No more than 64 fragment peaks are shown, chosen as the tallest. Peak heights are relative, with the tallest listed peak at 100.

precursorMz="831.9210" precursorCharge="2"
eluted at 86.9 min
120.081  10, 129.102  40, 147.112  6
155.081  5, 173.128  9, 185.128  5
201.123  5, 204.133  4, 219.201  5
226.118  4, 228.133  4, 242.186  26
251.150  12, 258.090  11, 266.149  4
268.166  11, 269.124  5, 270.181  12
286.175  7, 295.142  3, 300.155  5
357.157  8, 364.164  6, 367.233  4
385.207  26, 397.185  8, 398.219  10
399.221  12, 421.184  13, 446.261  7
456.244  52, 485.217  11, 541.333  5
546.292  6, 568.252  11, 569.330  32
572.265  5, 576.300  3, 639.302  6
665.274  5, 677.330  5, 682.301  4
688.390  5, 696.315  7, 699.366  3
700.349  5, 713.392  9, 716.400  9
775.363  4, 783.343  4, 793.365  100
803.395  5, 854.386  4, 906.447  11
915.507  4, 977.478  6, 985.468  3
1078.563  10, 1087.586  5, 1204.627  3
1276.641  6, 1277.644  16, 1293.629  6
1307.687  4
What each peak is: y1-H2O+ 129.102, y1+ 147.112, b2+ 155.081, b3+ 269.124, y4+ 446.261, y6+ 688.390, y8+ 915.507, y9+ 1078.563, y11+ 1307.687
Top hit: PGNSTQYNILEGLEK
Assignment confidence: probable
Alternative assignments: nothing close
Molecular formula: C72H115N19O26
Calculated mass: 1661.8261 Da
Mass error: +0.8 ppm
Intensity explained: 13%
Protein match: Microtubule-associated protein 1B (MAP1B, P46821)
Position in protein: 490-504
Taxon: Homo sapiens
Observed mass: 1661.827 Da
Peptide ends: one end was not made by the enzyme
Order taken from the database: P1-G2, T5-Q6, N8-I9, L10-E11, G12-E14

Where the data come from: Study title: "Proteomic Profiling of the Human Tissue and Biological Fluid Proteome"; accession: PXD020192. Species sampled: Homo sapiens. Experimental condition: material: frontal cortex; clinical group: normal. Proteolytic enzyme: trypsin. Instrument used: Q Exactive HF. Fragmentation used: HCD.